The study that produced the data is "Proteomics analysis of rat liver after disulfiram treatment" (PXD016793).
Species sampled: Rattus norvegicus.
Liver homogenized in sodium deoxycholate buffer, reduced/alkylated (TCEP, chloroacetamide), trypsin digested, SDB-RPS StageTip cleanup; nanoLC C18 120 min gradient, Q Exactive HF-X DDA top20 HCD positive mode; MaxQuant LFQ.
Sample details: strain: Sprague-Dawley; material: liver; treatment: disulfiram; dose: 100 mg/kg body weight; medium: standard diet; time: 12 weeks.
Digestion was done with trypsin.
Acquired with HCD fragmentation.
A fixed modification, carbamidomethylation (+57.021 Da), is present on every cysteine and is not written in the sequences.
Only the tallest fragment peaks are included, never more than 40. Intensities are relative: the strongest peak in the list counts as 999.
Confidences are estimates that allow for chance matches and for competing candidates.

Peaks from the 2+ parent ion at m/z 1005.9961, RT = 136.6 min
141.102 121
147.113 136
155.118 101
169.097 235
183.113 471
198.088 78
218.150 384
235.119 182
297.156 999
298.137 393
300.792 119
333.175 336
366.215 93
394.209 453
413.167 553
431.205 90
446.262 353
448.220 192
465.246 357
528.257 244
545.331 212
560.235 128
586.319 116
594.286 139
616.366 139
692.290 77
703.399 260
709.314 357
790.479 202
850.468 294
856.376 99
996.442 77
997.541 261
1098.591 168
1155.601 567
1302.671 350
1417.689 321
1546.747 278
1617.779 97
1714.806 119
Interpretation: (+26)-VGNPAEDFGTFFSAVIDAK (prob. 90%)
Matched intensity: 89%; Bonds covered: 17 of 18; Neutral mass: 2009.978 Da
Labelled peaks:
141.102 121 internal PA-CO
147.113 136 y1
155.118 101 a2
169.097 235 internal PA
183.113 471 b2
198.088 78 ?
218.150 384 y2
235.119 182 ?
297.156 999 b3
298.137 393 internal PAE
300.792 119 ?
333.175 336 y3
366.215 93 a4
394.209 453 b4
413.167 553 internal PAED
431.205 90 ?
446.262 353 y4
448.220 192 b5-NH3
465.246 357 b5
528.257 244 ?
545.331 212 y5
560.235 128 internal PAEDF
586.319 116 ?
594.286 139 b6
616.366 139 y6
692.290 77 b7-NH3
703.399 260 y7
709.314 357 b7
790.479 202 ?
850.468 294 y8
856.376 99 b8
996.442 77 b10-H2O
997.541 261 y9
1098.591 168 y10
1155.601 567 y11
1302.671 350 y12
1417.689 321 y13
1546.747 278 y14
1617.779 97 y15
1714.806 119 ?